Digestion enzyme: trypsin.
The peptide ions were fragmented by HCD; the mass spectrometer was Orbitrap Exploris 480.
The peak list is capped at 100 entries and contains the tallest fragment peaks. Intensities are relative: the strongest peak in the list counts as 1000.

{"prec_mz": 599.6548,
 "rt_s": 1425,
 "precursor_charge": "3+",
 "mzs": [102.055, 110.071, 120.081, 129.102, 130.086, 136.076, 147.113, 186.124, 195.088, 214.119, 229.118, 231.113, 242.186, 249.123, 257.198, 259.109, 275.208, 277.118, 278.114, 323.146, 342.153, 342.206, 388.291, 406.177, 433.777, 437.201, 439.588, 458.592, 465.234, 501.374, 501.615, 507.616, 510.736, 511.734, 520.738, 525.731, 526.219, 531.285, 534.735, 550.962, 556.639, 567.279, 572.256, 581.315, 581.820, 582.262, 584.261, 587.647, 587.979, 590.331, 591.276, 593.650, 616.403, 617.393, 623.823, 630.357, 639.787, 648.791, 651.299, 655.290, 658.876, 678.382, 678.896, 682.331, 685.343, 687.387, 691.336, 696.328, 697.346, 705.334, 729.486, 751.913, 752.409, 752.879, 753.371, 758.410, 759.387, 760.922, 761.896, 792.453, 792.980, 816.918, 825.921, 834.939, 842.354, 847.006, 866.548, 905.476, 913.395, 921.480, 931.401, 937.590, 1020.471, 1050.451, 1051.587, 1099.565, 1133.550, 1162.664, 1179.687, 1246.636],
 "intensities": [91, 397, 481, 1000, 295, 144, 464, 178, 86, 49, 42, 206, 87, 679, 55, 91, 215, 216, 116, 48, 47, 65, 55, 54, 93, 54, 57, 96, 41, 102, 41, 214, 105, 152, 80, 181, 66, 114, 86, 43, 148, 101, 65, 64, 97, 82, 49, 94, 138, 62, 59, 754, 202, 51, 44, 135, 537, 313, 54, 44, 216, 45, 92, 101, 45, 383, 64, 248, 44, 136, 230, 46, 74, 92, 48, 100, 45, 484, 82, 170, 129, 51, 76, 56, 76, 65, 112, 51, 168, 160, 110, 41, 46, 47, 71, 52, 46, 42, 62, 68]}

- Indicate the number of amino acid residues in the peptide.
  It contains 15 residues.

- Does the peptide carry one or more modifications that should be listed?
  No reportable modification.

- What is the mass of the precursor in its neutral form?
  Result 1795.943 Da; calc: (m/z − 1.00728) × 3.

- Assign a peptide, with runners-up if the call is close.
  EFFGHQNAHIDLLKK (confidence 0.99)

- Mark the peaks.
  {"102.055": "a1", "110.071": "imm(H)", "120.081": "imm(F)", "129.102": "y1-H2O", "130.086": "y1-NH3", "147.113": "y1", "195.088": "internal-GH", "229.118": "internal-ID", "242.186": "internal-LK", "249.123": "a2", "257.198": "y2-H2O", "259.109": "b2-H2O", "275.208": "y2", "277.118": "b2", "323.146": "internal-GHQ", "342.153": "internal-FGH", "388.291": "y3", "406.177": "b3-H2O", "433.777": "y7²⁺", "458.592": "y12³⁺", "501.374": "y4", "507.616": "y13³⁺", "525.731": "b9-H2O²⁺", "526.219": "b9-NH3²⁺", "534.735": "b9²⁺", "556.639": "y14³⁺", "591.276": "b10²⁺", "593.650": "precursor-H2O³⁺", "616.403": "y5", "639.787": "b11-H2O²⁺", "648.791": "b11²⁺", "658.876": "y11²⁺", "678.382": "y12-H2O²⁺", "687.387": "y12²⁺", "696.328": "b12-H2O²⁺", "705.334": "b12²⁺", "729.486": "y6", "751.913": "y13-H2O²⁺", "752.409": "y13-NH3²⁺", "752.879": "b13-H2O²⁺", "753.371": "b13-NH3²⁺", "760.922": "y13²⁺", "816.918": "b14-H2O²⁺", "825.921": "b14²⁺", "842.354": "b7-H2O", "866.548": "y7", "913.395": "b8-H2O", "931.401": "b8", "937.590": "y8", "1050.451": "b9-H2O", "1162.664": "y10-NH3", "1179.687": "y10"}